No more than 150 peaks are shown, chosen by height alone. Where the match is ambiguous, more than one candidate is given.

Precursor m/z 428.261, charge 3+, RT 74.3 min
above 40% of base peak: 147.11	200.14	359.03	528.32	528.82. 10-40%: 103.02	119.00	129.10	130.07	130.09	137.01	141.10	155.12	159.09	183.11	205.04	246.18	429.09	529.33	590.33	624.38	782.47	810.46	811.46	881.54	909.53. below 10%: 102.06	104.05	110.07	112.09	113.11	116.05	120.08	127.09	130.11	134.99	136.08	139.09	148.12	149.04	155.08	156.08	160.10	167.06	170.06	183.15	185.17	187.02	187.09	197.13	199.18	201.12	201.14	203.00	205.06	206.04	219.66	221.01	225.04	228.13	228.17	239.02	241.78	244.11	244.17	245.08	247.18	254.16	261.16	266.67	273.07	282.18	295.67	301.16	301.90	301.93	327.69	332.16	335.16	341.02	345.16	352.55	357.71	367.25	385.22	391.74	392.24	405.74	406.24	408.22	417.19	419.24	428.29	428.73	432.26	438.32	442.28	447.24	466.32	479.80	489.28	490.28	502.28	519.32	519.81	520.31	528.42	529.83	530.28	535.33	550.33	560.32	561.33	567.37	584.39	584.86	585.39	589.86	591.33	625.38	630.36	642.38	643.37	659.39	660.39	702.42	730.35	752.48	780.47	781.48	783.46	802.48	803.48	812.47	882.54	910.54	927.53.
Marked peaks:
  147.11 y1
  246.18 y2
  432.26 y3
  489.28 y4
  590.33 y5
  295.67 y5++
  802.48 y7
  479.80 y8++
  528.32 y9++
  352.55 y9+++
  584.86 y10++
  228.13 b2
  129.10 y1-H2O
  130.09 y1-NH3
  228.17 y2-H2O
  519.32 y9-H2O++
  519.81 y9-NH3++
  560.32 b10-NH3++
  200.14 a2
  345.16 internal TGW
  367.25 internal IPR
  466.32 internal PRLV
  624.38 internal PRLVTG
  112.09 imm. R-NH3
  159.09 imm. W
  130.11 y1-H2O 13C
  148.12 y1 13C
  160.10 imm. W 13C
  201.14 a2 13C
  247.18 y2 13C
  490.28 y4 13C
  528.82 y9++ 13C
  529.33 y9++ 13C2
  529.83 y9++ 13C3
  591.33 y5 13C
  625.38 internal PRLVTG 13C
First choice: NIPRLVTGWVK
Match probability: 0.99
Elemental formula: C60H99N17O14 | Calculated mass: 1281.7557 Da | Cleavages seen: 9 of 10 | Protein: Isocitrate dehydrogenase [NADP] cytoplasmic (Idh1, O88844) | Taxon: Mus musculus

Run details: Taxonomy: Mus musculus. Sample details: strain: C57BL/10J; extract: SDS lysate, MED FASP LysC and trypsin digest. The peptides come from proteins digested with trypsin. Recorded with HCD fragmentation (instrument: Q Exactive HF).